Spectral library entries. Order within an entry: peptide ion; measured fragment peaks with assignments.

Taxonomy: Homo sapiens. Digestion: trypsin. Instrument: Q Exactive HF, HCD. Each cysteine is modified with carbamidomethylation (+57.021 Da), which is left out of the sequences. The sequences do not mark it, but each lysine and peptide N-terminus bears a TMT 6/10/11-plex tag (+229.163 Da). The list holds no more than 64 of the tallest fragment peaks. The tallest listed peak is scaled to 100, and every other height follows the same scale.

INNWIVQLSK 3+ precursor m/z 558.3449
110.07 (24)
117.10 (5)
120.08 (25)
132.08 (8)
136.08 (7)
159.09 (84) [Imm-W]
173.15 (5)
175.12 (6)
186.15 (4)
187.09 (3)
188.16 (3)
196.14 (5)
197.13 (7)
211.11 (5)
214.15 (3)
228.13 (8) [internal VQ]
230.17 (57) [tag ion]
230.18 (9)
248.18 (8)
248.19 (3)
284.10 (3)
315.26 (9) [a1]
343.25 (16) [b1]
343.72 (7) [y4-H2O++]
348.19 (13)
356.70 (16)
362.19 (9)
365.22 (12)
370.21 (5)
370.70 (6)
376.28 (39) [y1]
384.30 (4)
429.30 (3) [a2]
444.30 (4)
457.30 (27) [b2]
462.30 (3)
463.31 (73) [y2]
473.33 (3)
474.32 (3)
526.32 (5)
543.35 (20) [a3]
561.36 (5)
570.34 (4)
571.34 (100) [b3]
576.39 (37) [y3]
591.37 (14)
628.36 (7)
640.36 (3)
671.89 (3)
686.44 (5) [y4-H2O]
687.42 (14) [y4-NH3]
704.45 (16) [y4]
712.40 (3)
713.45 (3)
729.42 (47) [a4]
741.45 (7)
756.42 (3)
757.42 (67) [b4]
768.48 (4)
801.51 (5)
803.52 (16) [y5]
842.51 (4) [a5]
870.50 (24) [b5]
969.57 (4) [b6]
Posterior probability: 0.99

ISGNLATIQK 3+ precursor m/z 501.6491
110.07 (6)
112.11 (1)
120.08 (2)
136.08 (3)
141.14 (1)
143.12 (2)
155.08 (2) [internal AT-H2O]
159.09 (1)
169.13 (3)
172.07 (1) [internal GN]
173.09 (2) [internal AT]
173.15 (2)
175.12 (2)
176.16 (2)
186.15 (1)
187.14 (15) [internal TI-CO]
188.16 (2)
197.13 (3) [internal TI-H2O]
215.14 (1) [internal TI]
229.17 (2)
230.17 (39) [tag ion]
230.18 (5)
240.17 (3)
243.67 (3)
244.16 (4) [y2-NH3++]
248.18 (1)
255.15 (1)
268.17 (2)
313.24 (1)
315.26 (7) [a1]
324.69 (2)
331.25 (1)
335.21 (1)
343.25 (15) [b1]
359.25 (1) [y1-NH3]
376.28 (38) [y1]
384.30 (2)
412.28 (2) [b2-H2O]
430.29 (8) [b2]
459.31 (2) [a3]
469.30 (1) [b3-H2O]
477.30 (2)
486.32 (6) [y2-H2O]
487.31 (36) [b3]
503.33 (2)
504.33 (48) [y2]
556.33 (3)
573.36 (20) [a4]
600.35 (4)
601.35 (100) [b4]
617.42 (11) [y3]
631.34 (1)
686.44 (16) [a5]
714.43 (28) [b5]
718.47 (11) [y4]
757.48 (2) [a6]
771.49 (2) [y5-H2O]
785.47 (12) [b6]
842.49 (2)
844.50 (1)
845.50 (3)
858.52 (1) [a7]
868.51 (11) [b7-H2O]
886.52 (3) [b7]
Posterior probability: 0.99

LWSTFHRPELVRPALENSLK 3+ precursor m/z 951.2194
110.07 (13) [Imm-H]
138.06 (11)
155.13 (5)
159.09 (5) [Imm-W]
173.15 (8)
176.16 (4)
186.15 (8)
188.16 (7)
230.17 (100) [tag ion]
248.18 (7)
277.14 (5)
315.26 (21) [a1]
343.25 (35) [b1]
376.28 (30) [y1]
489.36 (7) [y2]
529.33 (14) [b2]
570.81 (5) [b7-NH3++]
576.39 (8) [y3]
616.37 (8) [b3]
690.44 (11) [y4]
699.40 (6) [b4-H2O]
717.41 (11) [b4]
734.96 (4) [y11++]
735.46 (8)
819.48 (6) [y5]
848.00 (6) [y13++]
848.51 (12) [y13++ 13C]
855.49 (6)
855.99 (11)
864.48 (8) [b5]
865.49 (9) [b5 13C]
868.48 (4)
877.00 (6)
932.56 (4) [y6]
945.55 (7) [parent-NH3+++]
945.88 (32)
986.57 (5) [y7-NH3]
995.08 (4)
1000.56 (5)
1001.54 (8) [b6]
1073.59 (4)
1082.11 (9)
1100.65 (18) [y8]
1115.62 (5)
1116.62 (6)
1140.61 (7) [b7-NH3]
1154.15 (5)
1225.19 (4)
1247.19 (10)
1255.70 (4)
1318.24 (5)
1327.25 (6)
1330.74 (4)
1332.24 (6)
1339.25 (8)
1340.75 (23)
1347.76 (11)
1348.26 (25)
1349.76 (46)
1383.74 (5) [b9]
1384.74 (6) [b9 13C]
1540.89 (6)
1696.00 (10)
1710.96 (4)
Posterior probability: 0.99

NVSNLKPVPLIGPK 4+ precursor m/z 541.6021
110.07 (5)
116.07 (3)
155.08 (3) [internal GP]
169.13 (18) [internal PV-CO]
183.15 (24) [internal PL-CO]
188.16 (3)
197.13 (7) [internal PV]
211.14 (14) [internal PL]
229.17 (3)
230.17 (79) [tag ion]
230.18 (3)
237.17 (23) [y2++]
248.18 (4)
256.66 (3)
265.68 (3) [y3++]
294.18 (3) [internal PVP]
313.24 (6)
330.27 (5)
344.21 (17) [b1]
375.27 (3)
376.28 (58) [y1]
386.26 (8)
415.29 (6) [a2]
443.28 (15) [b2]
471.35 (3) [internal LK]
473.33 (48) [y2]
483.31 (4)
512.30 (3) [b3-H2O]
512.34 (3) [y3-H2O]
529.35 (3)
530.32 (7) [b3]
530.35 (53) [y3]
543.86 (23)
548.85 (5) [b6-H2O++]
549.34 (4) [b6-NH3++]
554.39 (4) [internal KPV]
557.35 (8)
557.85 (100) [b6++]
584.38 (3)
585.39 (3) [internal NLK]
605.89 (3)
606.38 (8) [b7++]
616.36 (2) [a4]
626.35 (5) [b4-H2O]
641.41 (3)
641.92 (36)
643.43 (16) [y4]
644.36 (29) [b4]
655.41 (4)
655.91 (43) [b8++]
672.42 (3) [internal SNLK]
682.45 (4) [internal NLKP]
704.44 (2) [b9++]
729.45 (4) [a5]
746.98 (6)
757.44 (8) [b5]
760.98 (7) [b10++]
774.47 (8)
853.57 (4) [y6]
956.57 (2)
957.57 (3)
959.58 (3)
960.58 (3)
1114.70 (3) [b6]
Posterior probability: 0.99

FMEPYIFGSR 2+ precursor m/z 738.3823
110.07 (14)
112.09 (6) [Imm-R-NH3]
115.09 (6)
116.07 (6)
120.08 (23) [Imm-F]
136.08 (17) [Imm-Y]
158.09 (13) [y1-NH3]
173.13 (4)
173.15 (6)
175.12 (31) [y1]
176.16 (6)
186.15 (8)
188.16 (12)
226.12 (4)
230.17 (100) [tag ion]
230.18 (19)
233.13 (13)
261.12 (22)
274.10 (5)
286.15 (5)
302.15 (6) [y3-NH3]
315.26 (17)
343.25 (18)
344.22 (5)
349.24 (9) [a1]
374.21 (10) [internal PYI]
376.28 (17)
377.24 (22) [b1]
384.30 (7)
416.26 (5)
444.30 (4)
449.21 (7) [y4-NH3]
455.33 (5)
456.34 (7)
466.24 (5) [y4]
480.28 (4) [a2]
507.32 (6)
508.28 (16) [b2]
543.37 (10)
604.37 (7)
609.33 (7) [a3]
637.32 (35) [b3]
648.36 (4)
656.45 (14)
665.47 (4)
734.37 (8) [b4]
787.50 (7)
820.40 (4)
839.44 (31) [y7]
869.44 (12) [a5]
897.44 (20) [b5]
931.55 (5)
1020.51 (10)
1060.59 (6)
1099.52 (8) [y9]
1133.60 (10)
1246.60 (4)
1317.64 (6)
1317.73 (5)
1318.64 (11)
1318.73 (9)
1320.74 (5)
1321.64 (10)
1321.73 (10)
Posterior probability: 0.99

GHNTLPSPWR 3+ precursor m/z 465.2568
110.06 (6)
110.07 (41) [Imm-H]
111.06 (3)
125.07 (9)
136.04 (5)
153.07 (9)
157.10 (12) [internal PS-CO]
158.09 (10) [y1-NH3]
159.09 (12) [Imm-W]
167.08 (10) [internal PS-H2O]
170.09 (10)
175.12 (36) [y1]
185.09 (9) [internal PS]
198.09 (10) [internal NT-H2O]
198.63 (62)
209.06 (4)
212.63 (34) [b2++]
216.10 (5) [internal NT]
221.14 (6)
230.17 (13) [tag ion]
255.65 (10)
256.14 (16) [internal PW-CO]
259.20 (5) [a1]
260.65 (3) [b3-H2O++]
269.65 (65) [b3++]
284.14 (23) [internal PW]
287.19 (24) [b1]
288.66 (10)
289.67 (9)
297.17 (36)
297.66 (13)
298.16 (14)
301.17 (7)
306.18 (7)
311.17 (50) [b4-H2O++]
320.17 (22) [b4++]
327.14 (6)
344.17 (16) [y2-NH3]
353.71 (6)
361.20 (5) [y2]
380.26 (4)
396.26 (30) [a2]
398.22 (5)
423.25 (4)
424.25 (100) [b2]
441.22 (33) [y3-NH3]
441.28 (7)
458.25 (27) [y3]
510.25 (3)
510.30 (6) [a3]
528.26 (7) [y4-NH3]
538.29 (21) [b3]
545.28 (18) [y4]
555.27 (4)
595.32 (7)
611.35 (8) [a4]
612.33 (4)
621.33 (5) [b4-H2O]
624.33 (14) [y5-H2O]
625.31 (6) [y5-NH3]
639.34 (8) [b4]
642.34 (86) [y5]
678.37 (6)
755.42 (4) [y6]
Posterior probability: 0.99